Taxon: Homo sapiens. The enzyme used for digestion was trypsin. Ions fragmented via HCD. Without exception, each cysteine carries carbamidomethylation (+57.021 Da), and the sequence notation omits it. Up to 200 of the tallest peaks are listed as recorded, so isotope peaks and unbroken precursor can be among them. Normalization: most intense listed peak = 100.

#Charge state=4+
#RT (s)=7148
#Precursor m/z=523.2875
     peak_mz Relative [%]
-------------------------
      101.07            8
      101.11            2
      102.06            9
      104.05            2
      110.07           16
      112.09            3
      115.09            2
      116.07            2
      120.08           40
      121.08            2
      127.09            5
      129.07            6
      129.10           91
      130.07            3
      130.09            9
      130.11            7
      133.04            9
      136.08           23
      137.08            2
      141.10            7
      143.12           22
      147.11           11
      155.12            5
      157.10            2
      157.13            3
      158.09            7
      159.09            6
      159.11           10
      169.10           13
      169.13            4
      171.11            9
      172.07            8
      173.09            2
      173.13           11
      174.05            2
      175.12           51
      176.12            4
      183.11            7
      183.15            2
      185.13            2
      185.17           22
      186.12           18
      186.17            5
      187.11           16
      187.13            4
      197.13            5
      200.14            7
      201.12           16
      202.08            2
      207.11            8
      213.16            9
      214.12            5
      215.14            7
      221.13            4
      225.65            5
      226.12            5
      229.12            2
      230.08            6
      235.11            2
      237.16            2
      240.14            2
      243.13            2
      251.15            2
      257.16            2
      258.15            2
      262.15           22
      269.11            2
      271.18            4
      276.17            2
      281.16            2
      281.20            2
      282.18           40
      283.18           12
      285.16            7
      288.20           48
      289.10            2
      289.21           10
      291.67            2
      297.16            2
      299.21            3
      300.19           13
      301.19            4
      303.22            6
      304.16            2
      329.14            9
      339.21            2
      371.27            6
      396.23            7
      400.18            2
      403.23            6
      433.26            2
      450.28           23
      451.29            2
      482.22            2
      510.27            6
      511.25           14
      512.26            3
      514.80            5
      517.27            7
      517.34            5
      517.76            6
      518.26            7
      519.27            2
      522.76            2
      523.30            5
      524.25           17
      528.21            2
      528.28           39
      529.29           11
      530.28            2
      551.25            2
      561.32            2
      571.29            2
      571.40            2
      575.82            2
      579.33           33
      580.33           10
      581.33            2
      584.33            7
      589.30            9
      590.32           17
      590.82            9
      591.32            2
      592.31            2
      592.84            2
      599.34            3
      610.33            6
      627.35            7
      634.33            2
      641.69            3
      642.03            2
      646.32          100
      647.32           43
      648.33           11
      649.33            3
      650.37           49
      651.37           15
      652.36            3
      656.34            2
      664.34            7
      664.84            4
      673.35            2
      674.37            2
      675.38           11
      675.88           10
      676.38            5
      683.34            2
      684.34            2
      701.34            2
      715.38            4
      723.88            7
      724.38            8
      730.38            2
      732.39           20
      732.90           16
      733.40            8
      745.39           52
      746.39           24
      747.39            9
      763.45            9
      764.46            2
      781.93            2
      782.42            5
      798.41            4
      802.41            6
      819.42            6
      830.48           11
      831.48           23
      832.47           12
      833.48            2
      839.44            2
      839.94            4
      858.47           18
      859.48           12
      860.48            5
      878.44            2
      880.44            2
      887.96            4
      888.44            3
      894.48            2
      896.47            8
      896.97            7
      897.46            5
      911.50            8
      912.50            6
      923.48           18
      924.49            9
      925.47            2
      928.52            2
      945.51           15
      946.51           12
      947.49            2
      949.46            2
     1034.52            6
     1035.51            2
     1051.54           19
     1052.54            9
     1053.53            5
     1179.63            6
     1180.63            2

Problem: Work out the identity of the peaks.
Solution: 175.12 is y1 | 303.22 is y2 | 450.28 is y3 | 225.65 is y3++ | 579.33 is y4 | 650.37 is y5 | 763.45 is y6 | 923.48 is y7 | 1051.54 is y8 | 1179.63 is y9 | 590.32 is y9++ | 675.38 is y11++ | 732.39 is y12++ | 781.93 is y13++ | 839.44 is y14++ | 896.47 is y15++ | 200.14 is b2 | 299.21 is b3 | 528.28 is b5 | 627.35 is b6 | 798.41 is b8 | 911.50 is b9 | 584.33 is b11++ | 664.34 is b12++ | 158.09 is y1-NH3 | 433.26 is y3-NH3 | 561.32 is y4-H2O | 281.16 is y4-H2O++ | 1034.52 is y8-NH3 | 517.27 is y8-H2O++ | 517.76 is y8-NH3++ | 723.88 is y12-NH3++ | 887.96 is y15-NH3++ | 183.11 is b2-NH3 | 281.20 is b3-H2O | 282.18 is b3-NH3 | 141.10 is b3-H2O++ | 396.23 is b4-NH3 | 510.27 is b5-H2O | 511.25 is b5-NH3 | 610.33 is b6-NH3 | 575.82 is b11-NH3++ | 101.11 is a1 | 285.16 is internal AVN | 329.14 is internal VND | 400.18 is internal AVND | 530.28 is internal LKQC | 101.07 is immonium Q | 102.06 is immonium E | 112.09 is immonium R-NH3 | 120.08 is immonium F | 133.04 is immonium C(cam) | 121.08 is immonium F isotope | 176.12 is y1 isotope | 283.18 is b3-NH3 isotope | 451.29 is y3 isotope | 512.26 is b5-NH3 isotope | 518.26 is y8-NH3++ isotope | 529.29 is b5 isotope | 580.33 is y4 isotope | 581.33 is y4 2nd isotope | 590.82 is y9++ isotope | 591.32 is y9++ 2nd isotope | 651.37 is y5 isotope | 664.84 is b12++ isotope | 675.88 is y11++ isotope | 676.38 is y11++ 2nd isotope | 724.38 is y12-NH3++ isotope | 732.90 is y12++ isotope | 733.40 is y12++ 2nd isotope | 764.46 is y6 isotope | 896.97 is y15++ isotope | 912.50 is b9 isotope | 924.49 is y7 isotope | 1052.54 is y8 isotope | 1180.63 is y9 isotope

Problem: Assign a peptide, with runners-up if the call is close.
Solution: KAVNDVNGLKQCLAEFKR - 99%

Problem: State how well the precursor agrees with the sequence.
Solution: The expected m/z is 523.2848, making the error +5.1 ppm.

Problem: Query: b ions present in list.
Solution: b2, b3, b5, b6, b8, b9, b11 and b12.